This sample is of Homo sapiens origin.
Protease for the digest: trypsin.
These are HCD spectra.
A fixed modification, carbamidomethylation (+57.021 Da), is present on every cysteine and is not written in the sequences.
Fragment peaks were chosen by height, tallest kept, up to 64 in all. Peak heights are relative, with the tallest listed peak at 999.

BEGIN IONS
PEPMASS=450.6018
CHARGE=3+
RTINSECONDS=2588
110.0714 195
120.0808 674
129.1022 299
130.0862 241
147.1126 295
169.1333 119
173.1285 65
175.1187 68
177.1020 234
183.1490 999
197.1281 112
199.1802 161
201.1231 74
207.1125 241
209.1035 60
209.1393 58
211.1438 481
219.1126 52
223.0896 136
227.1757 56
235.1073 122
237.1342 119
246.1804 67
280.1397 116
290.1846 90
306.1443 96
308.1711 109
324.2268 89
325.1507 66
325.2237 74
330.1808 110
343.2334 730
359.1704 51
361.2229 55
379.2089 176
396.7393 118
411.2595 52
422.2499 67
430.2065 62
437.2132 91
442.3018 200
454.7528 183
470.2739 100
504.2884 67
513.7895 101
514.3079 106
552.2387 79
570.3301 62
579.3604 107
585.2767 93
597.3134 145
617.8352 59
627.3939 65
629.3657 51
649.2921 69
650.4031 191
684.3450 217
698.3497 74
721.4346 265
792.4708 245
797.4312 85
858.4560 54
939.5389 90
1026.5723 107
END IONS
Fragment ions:
* 147.1126 = y1
* 246.1804 = y2
* 343.2334 = y3
* 442.3018 = y4
* 579.3604 = y5
* 290.1846 = y5^2+
* 650.4031 = y6
* 721.4346 = y7
* 361.2229 = y7^2+
* 792.4708 = y8
* 396.7393 = y8^2+
* 939.5389 = y9
* 470.2739 = y9^2+
* 1026.5723 = y10
* 513.7895 = y10^2+
* 570.3301 = y11^2+
* 211.1438 = b2
* 324.2268 = b3
* 411.2595 = b4
* 629.3657 = b6
* 454.7528 = b9^2+
* 504.2884 = b10^2+
* 129.1022 = y1-H2O
* 130.0862 = y1-NH3
* 325.2237 = y3-H2O
* 183.1490 = a2
* 169.1333 = int. VP-CO
* 173.1285 = int. LS-CO
* 197.1281 = int. VP
* 199.1802 = int. LL-CO
* 201.1231 = int. LS
* 207.1125 = int. SF-CO
* 209.1035 = int. AH
* 209.1393 = int. HV-CO
* 219.1126 = int. FA
* 227.1757 = int. LL
* 235.1073 = int. SF
* 237.1342 = int. HV
* 280.1397 = int. AAH
* 306.1443 = int. SFA
* 308.1711 = int. AHV
* 379.2089 = int. AAHV
* 110.0714 = imm(H)
* 120.0808 = imm(F)
Likeliest peptide: PLLSFAAAHVPVK
Probability: 0.99
Modifications: none; Chemical formula: C65H104N16O15; Calculated mass: 1348.7867 Da; Error: -2.3 ppm; Backbone bonds with an ion: 11 of 12; Source protein: Ectonucleoside triphosphate diphosphohydrolase 7 (ENTPD7, Q9NQZ7); Location: 150-162